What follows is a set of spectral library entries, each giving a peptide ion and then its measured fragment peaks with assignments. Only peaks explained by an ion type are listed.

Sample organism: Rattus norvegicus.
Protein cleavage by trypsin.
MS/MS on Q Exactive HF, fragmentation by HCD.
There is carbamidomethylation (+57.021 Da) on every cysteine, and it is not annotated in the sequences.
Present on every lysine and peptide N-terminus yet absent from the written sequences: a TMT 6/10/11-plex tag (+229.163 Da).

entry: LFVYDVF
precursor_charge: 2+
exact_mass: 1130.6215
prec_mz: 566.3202
peak_mz: [120.081,136.076,166.087,230.171,265.155,279.098,315.259,343.255,490.320,589.392,752.455,867.484]
rel: [48,39,40,24,7,16,9,27,22,38,11,100]
assignment: ["immonium F","immonium Y","y(1)","cleaved tag","y(2)","internal YD","a(1)","b(1)","b(2)","b(3)","b(4)","b(5)"]
Est. probability: 99%

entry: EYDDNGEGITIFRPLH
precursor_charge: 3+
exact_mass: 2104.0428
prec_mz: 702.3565
peak_mz: [102.056,110.072,120.081,136.076,156.077,187.072,230.171,359.211,366.216,442.264,522.284,637.305,669.386,752.331,782.470,883.517,923.394,1052.438,1109.460]
rel: [36,73,29,21,46,13,70,16,13,16,15,33,50,48,32,100,40,21,59]
assignment: ["immonium E","immonium H","immonium F","immonium Y","y(1)","internal GE","cleaved tag","b(1)","y(3)","y(7)++","b(2)","b(3)","y(5)","b(4)","y(6)","y(7)","b(6)","b(7)","b(8)"]
Est. probability: 99%

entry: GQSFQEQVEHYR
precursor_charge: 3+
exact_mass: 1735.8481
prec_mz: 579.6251
peak_mz: [101.071,102.056,110.072,120.081,175.119,230.171,338.186,415.251,474.293,475.242,484.271,502.283,604.283,621.353,649.352,703.352,777.410,831.413,906.455,960.449]
rel: [44,21,39,100,43,45,16,29,15,26,30,83,49,23,50,36,27,30,18,32]
assignment: ["immonium Q","immonium E","immonium H","immonium F","y(1)","cleaved tag","y(2)","b(2)","a(3)","y(3)","b(3)-H2O","b(3)","y(4)","a(4)","b(4)","y(5)","b(5)","y(6)","b(6)","y(7)"]
Est. probability: 99%